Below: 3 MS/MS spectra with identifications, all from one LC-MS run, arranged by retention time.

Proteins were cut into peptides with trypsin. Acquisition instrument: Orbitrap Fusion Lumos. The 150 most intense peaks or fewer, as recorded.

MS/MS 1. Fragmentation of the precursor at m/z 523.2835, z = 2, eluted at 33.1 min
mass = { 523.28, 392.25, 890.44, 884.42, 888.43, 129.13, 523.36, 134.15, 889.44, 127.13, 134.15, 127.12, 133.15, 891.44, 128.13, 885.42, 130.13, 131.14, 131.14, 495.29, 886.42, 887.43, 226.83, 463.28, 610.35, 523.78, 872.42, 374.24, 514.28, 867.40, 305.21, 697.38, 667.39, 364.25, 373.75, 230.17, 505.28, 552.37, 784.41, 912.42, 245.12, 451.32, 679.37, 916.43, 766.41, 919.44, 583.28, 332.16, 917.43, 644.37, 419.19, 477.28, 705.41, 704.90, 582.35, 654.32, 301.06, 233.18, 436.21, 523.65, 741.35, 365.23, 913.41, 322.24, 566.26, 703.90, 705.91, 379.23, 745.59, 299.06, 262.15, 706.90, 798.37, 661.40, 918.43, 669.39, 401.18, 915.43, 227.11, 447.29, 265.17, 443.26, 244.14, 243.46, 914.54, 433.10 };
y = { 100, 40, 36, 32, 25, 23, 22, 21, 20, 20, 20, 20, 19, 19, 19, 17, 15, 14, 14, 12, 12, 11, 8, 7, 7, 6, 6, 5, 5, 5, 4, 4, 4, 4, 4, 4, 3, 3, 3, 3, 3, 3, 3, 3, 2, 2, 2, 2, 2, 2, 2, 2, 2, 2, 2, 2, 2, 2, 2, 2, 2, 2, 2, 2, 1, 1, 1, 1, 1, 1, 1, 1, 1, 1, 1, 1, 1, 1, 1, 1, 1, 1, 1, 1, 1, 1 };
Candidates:
1. (tmtpro)-SAFSSSR, 0.98
Share of listed intensity explained: 57%
Bonds covered: 5 of 6
Matched peaks:
523.28: prec++
392.25: b1+
129.13: reporter
134.15: reporter
127.13: reporter
134.15: reporter
127.12: reporter
133.15: reporter
128.13: reporter
130.13: reporter
131.14: reporter
131.14: reporter
463.28: b2+
610.35: b3+
523.78: prec++ 13C
514.28: prec-H2O++
305.21: intact tag
697.38: b4+
364.25: a1+
784.41: b5+
245.12: y2-NH3+
679.37: b4-H2O+
766.41: b5-H2O+
583.28: y5+
332.16: y3-NH3+
419.19: y4-NH3+
582.35: a3+
654.32: y6+
436.21: y4+
566.26: y5-NH3+
262.15: y2+
669.39: a4+
244.14: y2-H2O+

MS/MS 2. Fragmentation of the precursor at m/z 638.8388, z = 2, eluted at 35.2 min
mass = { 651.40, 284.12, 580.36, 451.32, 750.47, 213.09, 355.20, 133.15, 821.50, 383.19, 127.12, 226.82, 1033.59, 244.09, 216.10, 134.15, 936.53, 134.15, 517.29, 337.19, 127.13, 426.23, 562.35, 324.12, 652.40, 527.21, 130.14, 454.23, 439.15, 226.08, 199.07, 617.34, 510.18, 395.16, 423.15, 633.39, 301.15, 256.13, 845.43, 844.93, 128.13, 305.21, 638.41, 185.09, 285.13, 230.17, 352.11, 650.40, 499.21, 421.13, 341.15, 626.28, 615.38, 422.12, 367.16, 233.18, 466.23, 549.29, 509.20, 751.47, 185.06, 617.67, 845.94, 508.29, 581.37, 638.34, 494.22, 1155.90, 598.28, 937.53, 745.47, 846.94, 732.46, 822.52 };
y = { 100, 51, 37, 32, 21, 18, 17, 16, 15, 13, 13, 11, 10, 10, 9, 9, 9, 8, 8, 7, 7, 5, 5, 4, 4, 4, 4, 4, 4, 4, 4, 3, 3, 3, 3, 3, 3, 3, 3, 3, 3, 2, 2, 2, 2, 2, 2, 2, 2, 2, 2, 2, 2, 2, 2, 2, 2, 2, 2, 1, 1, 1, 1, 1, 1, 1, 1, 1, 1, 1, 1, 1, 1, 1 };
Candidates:
1. NEPDAVAEK(tmtpro), 0.99
Share of listed intensity explained: 82%
Bonds covered: 7 of 8
Matched peaks:
651.40: y3+
284.12: internal PDA
580.36: y2+
451.32: y1+
750.47: y4+
213.09: internal PD
133.15: reporter
821.50: y5+
383.19: internal PDAV
127.12: reporter
1033.59: y7+
244.09: b2+
216.10: a2+
134.15: reporter
936.53: y6+
134.15: reporter
517.29: y7++
127.13: reporter
562.35: y2-H2O+
324.12: b3-NH3+
652.40: y3+ 13C
527.21: b5+
130.14: reporter
454.23: internal PDAVA
439.15: b4-NH3+
226.08: b2-H2O+
510.18: b5-NH3+
633.39: y3-H2O+
128.13: reporter
305.21: intact tag
185.09: internal PD-CO
285.13: internal PDA 13C
499.21: a5+
341.15: b3+
626.28: b6+
509.20: b5-H2O+
751.47: y4+ 13C
508.29: y7-H2O++
581.37: y2+ 13C
598.28: a6+
937.53: y6+ 13C
732.46: y4-H2O+

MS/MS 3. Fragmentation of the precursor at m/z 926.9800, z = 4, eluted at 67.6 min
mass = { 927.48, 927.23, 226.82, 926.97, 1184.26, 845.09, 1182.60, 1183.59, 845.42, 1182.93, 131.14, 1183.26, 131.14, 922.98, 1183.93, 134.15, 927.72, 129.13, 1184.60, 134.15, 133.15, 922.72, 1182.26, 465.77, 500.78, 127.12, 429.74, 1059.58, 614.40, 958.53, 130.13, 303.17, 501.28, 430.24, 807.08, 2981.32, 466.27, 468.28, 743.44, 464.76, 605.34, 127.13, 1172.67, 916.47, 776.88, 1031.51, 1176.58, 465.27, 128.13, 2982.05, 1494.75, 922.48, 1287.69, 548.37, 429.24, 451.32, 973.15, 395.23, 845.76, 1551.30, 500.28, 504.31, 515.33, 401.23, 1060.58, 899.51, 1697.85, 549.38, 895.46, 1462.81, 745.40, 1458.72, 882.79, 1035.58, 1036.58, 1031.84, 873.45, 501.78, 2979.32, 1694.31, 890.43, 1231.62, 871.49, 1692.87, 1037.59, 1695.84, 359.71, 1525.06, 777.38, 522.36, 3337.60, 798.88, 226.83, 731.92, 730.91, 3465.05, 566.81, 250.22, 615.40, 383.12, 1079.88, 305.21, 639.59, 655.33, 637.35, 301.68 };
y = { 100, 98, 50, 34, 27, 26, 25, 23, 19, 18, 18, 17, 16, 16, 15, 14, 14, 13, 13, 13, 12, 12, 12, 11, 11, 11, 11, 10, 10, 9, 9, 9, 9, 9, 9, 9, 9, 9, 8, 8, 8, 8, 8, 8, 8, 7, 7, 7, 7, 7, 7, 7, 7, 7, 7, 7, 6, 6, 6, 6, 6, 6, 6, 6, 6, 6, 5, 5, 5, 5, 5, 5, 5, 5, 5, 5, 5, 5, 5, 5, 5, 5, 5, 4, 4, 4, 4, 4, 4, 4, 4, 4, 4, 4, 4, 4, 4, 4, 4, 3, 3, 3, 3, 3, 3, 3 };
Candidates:
1. (tmtpro)-YHLAYANVK(tmtpro)EEPEAGDDITSQEVVLGAR, carrying a sodium ion in place of a proton (+21.982 Da) at an undetermined site, 0.90
Matched peaks:
845.09: b17+++
845.42: b17+++ 13C
131.14: reporter
131.14: reporter
922.98: prec-NH3++++ 13C
134.15: reporter
129.13: reporter
134.15: reporter
133.15: reporter
922.72: prec-NH3++++
127.12: reporter
1059.58: y10+
614.40: y6+
958.53: y9+
130.13: reporter
303.17: y3+
468.28: b1+
743.44: y7+
605.34: b2+
127.13: reporter
1172.67: y11+
916.47: b19+++
776.88: y15++
128.13: reporter
922.48: prec-H2O++++
1287.69: y12+
395.23: b4++
845.76: b17+++ 13C2
515.33: y5+
1060.58: y10+ 13C
899.51: b10++
1458.72: y24++
882.79: b18+++
871.49: y8+
1692.87: b25-H2O++
359.71: b3++
777.38: y15++ 13C
615.40: y6+ 13C
1079.88: y27+++
305.21: intact tag